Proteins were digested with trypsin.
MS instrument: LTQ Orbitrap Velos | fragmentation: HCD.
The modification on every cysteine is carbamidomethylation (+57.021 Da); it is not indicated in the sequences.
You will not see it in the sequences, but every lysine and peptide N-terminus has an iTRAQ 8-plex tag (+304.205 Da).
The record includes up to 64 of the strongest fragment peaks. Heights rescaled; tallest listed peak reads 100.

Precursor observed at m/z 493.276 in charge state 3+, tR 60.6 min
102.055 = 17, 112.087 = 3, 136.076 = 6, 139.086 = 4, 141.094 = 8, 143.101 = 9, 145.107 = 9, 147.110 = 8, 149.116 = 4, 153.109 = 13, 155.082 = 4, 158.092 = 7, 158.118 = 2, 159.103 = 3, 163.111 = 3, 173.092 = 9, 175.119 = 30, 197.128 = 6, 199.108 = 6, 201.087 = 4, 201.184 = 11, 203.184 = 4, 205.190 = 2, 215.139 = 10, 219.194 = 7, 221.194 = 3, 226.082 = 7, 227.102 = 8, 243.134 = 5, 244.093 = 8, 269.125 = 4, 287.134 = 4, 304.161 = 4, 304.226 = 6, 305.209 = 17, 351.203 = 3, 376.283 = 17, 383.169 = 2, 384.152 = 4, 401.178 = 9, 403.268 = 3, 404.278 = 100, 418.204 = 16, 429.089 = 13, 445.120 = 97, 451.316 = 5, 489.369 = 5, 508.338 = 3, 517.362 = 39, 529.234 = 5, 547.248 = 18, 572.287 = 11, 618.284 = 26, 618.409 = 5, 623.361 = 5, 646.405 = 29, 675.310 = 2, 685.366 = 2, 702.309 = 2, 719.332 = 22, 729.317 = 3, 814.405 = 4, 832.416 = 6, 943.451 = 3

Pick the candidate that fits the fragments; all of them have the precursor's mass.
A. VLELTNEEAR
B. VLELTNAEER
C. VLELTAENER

C

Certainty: confident, 99%
Identified fragments:
y1 175.119
y2 304.161
y3 418.204
y4 547.248
y5 618.284
y6 719.332
y7 832.416
b1 404.278
b2 517.362
b3 646.405
y1-NH3 158.092
y2-NH3 287.134
y3-NH3 401.178
y4-H2O 529.234
y6-NH3 702.309
y7-H2O 814.405
y8-H2O 943.451
a1 376.283
a2 489.369
a3 618.409
TA-H2O internal 155.082
TA internal 173.092
LT-H2O internal 197.128
AE internal 201.087
LT internal 215.139
EN-H2O internal 226.082
LE internal 243.134
EN internal 244.093
immonium E 102.055
immonium R-NH3 112.087
cleaved tag 305.209